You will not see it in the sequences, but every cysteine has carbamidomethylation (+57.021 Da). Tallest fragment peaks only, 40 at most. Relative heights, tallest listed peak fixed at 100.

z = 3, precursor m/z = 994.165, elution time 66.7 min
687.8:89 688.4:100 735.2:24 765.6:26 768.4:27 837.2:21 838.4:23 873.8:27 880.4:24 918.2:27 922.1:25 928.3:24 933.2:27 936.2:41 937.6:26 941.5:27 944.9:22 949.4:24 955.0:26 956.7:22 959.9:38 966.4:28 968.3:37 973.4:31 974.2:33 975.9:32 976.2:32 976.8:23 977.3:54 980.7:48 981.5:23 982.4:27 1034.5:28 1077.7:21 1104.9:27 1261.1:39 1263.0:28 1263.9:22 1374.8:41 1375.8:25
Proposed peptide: VLASSVGLVSSNSEFGAPPFDSIQDVNSR via the M+1 peak [55%]; else something unlisted [45%]
Neutral mass: 2979.473 Da (M+1 peak)
Peak labels:
y(12)++: 687.8
b(20)++: 974.2
y(20)++: 1077.7
y(12): 1374.8
y(12) 13C: 1375.8

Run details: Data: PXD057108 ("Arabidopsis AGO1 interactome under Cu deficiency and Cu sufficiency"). organism=Arabidopsis thaliana. Recorded for this sample: strain: Col-0; material: seedlings; time: 12 days growth; extract: Strep-Tactin affinity purification of TST-AGO1 complexes. enzyme=trypsin. Mass spectrometer: Orbitrap Fusion. Fragmentation method: CID. Fragment m/z values are accurate only to about 0.5.